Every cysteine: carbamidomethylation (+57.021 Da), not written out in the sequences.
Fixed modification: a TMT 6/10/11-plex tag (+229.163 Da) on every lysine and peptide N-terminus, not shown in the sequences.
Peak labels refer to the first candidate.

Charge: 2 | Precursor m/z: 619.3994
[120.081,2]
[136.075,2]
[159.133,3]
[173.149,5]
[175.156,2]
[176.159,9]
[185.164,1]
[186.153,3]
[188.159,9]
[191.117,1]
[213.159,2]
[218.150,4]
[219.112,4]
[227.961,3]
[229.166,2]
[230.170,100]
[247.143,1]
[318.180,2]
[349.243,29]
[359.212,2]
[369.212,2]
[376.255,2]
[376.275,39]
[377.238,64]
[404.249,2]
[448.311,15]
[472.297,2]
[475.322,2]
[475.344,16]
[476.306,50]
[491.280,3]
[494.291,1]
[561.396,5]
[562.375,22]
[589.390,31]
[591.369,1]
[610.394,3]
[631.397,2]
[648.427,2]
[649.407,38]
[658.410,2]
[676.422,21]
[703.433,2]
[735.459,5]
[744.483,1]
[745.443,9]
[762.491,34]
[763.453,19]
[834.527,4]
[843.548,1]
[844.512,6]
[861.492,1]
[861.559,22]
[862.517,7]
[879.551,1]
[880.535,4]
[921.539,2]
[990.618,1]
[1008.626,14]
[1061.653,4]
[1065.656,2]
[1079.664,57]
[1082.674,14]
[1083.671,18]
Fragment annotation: 376.275 y1, 475.344 y2, 562.375 y3, 649.407 y4, 762.491 y5, 861.559 y6, 377.238 b1, 476.306 b2, 589.390 b3, 676.422 b4, 763.453 b5, 862.517 b6, 631.397 y4-H2O, 744.483 y5-H2O, 843.548 y6-H2O, 658.410 b4-H2O, 745.443 b5-H2O, 844.512 b6-H2O, 349.243 a1, 448.311 a2, 561.396 a3, 648.427 a4, 735.459 a5, 834.527 a6, 610.394 prec-H2O++, 185.164 int(VL-CO), 213.159 int(VL), 120.081 imm. F, 230.170 whole tag
Candidates:
#1 FVLSSVK - 99%
Modified residues: only the fixed ones; Molecular formula: C53[13C]8H102N10[15N]2O14; Mass error: -0.4 ppm; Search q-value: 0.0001; Observed mass: 1236.784 Da

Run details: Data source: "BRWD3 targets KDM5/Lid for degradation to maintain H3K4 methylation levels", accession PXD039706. The sample analysed here came from Drosophila melanogaster. Experimental condition: material: embryos; time: 18-24 h after egg laying; extract: anti-HA immunoprecipitation; mixed conditions: BRWD3-HA IP and Oregon-R control IP, 3 replicates each. Digested with trypsin. Acquisition: HCD on Orbitrap Fusion.